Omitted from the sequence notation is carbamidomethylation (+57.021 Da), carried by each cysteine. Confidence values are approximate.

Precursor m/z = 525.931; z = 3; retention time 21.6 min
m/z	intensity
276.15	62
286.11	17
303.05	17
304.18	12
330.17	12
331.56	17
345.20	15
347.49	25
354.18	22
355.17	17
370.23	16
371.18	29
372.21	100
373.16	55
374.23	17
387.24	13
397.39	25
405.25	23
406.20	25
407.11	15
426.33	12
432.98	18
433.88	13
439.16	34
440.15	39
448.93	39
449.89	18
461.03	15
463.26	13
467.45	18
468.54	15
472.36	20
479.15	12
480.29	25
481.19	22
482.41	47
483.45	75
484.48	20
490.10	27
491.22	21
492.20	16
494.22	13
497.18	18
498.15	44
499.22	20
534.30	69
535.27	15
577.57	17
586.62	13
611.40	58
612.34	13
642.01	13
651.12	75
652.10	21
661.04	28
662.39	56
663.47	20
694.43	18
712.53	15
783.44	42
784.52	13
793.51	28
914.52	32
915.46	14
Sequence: RVPEETAMKEETR
Posterior probability: 0.99
Chemical formula: C64H110N20O24S; Calculated monoisotopic mass: 1574.7723 Da; Bonds covered: 9 of 12; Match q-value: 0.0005; Species: Trypanosoma cruzi; Stretches of unproven order: R1-V2, P3-E4, T12-R13
Explained peaks: 276.15 = y(2); 387.24 = y(3)-H2O; 397.39 = y(6)++; 405.25 = y(3); 432.98 = y(7)++; 448.93 = b(8)-H2O++; 482.41 = b(4); 483.45 = y(8)++; 534.30 = y(4); 535.27 = y(4) isotope; 586.62 = b(10)++; 611.40 = b(5); 651.12 = b(11)++; 661.04 = y(11)++; 662.39 = y(5); 663.47 = y(5) isotope; 694.43 = b(6)-H2O; 783.44 = b(7); 784.52 = b(7) isotope; 793.51 = y(6); 914.52 = b(8); 915.46 = b(8) isotope

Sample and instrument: This sample is of Trypanosoma cruzi Dm28c origin. Sample details: strain: Dm28c; treatment: pull-down bait TceIF4AIII. Enzyme used for proteolysis: trypsin. The measurements were made on LTQ Orbitrap XL ETD. The fragment scans are low resolution (about ±0.5 m/z).